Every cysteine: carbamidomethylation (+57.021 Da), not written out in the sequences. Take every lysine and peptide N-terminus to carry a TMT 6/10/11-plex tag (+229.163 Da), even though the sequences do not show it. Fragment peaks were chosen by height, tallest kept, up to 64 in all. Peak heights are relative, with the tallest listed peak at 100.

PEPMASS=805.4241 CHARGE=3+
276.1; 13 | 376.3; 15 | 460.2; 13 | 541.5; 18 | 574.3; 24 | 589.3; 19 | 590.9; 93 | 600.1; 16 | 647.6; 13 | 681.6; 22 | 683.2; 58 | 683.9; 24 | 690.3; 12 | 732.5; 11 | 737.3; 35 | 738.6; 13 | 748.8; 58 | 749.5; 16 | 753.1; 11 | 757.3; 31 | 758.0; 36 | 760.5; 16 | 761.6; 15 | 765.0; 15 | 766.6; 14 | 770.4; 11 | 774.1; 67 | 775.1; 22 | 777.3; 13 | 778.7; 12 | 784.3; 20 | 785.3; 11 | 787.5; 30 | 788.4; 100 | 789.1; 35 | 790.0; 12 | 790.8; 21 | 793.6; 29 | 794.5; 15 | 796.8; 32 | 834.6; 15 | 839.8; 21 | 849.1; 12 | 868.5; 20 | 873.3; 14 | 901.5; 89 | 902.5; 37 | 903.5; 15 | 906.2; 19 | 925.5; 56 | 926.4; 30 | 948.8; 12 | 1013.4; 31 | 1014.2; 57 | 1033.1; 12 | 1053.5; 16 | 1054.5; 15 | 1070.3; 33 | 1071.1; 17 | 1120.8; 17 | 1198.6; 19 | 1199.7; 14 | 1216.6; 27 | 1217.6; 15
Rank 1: SN(deam)GWILPTVYQGMYNAITR
Certainty: high
Close rivals: -
Elemental formula: C107[13C]4H169N26[15N]O31S; Cleavages seen: 12 of 18; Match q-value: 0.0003
Fragment annotation:
276.1,y2
460.2,y4
574.3,y5
737.3,y6
868.5,y7
925.5,y8
1053.5,y9
1216.6,y10
757.3,y13(2+)
788.4,b5
901.5,b6
1198.6,b9
681.6,b10(2+)
774.1,b12(2+)
1013.4,b16(2+)
1070.3,b17(2+)
1120.8,b18(2+)
770.4,b5-H2O
590.9,b9-H2O(2+)
765.0,b12-H2O(2+)
902.5,b6 13C
926.4,y8 13C
1199.7,b9 13C
1217.6,y10 13C

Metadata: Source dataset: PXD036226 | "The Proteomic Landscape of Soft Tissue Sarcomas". Sample from Homo sapiens. The sample: material: formalin-fixed paraffin-embedded tumour tissue; clinical group: soft tissue sarcoma; mixed: 10 sarcoma patient samples plus pooled reference; fraction: high-pH fraction 04. The digesting enzyme was trypsin. Data were collected with CID fragmentation on Orbitrap Fusion Lumos. MS2 resolution: low (0.5 m/z tolerance).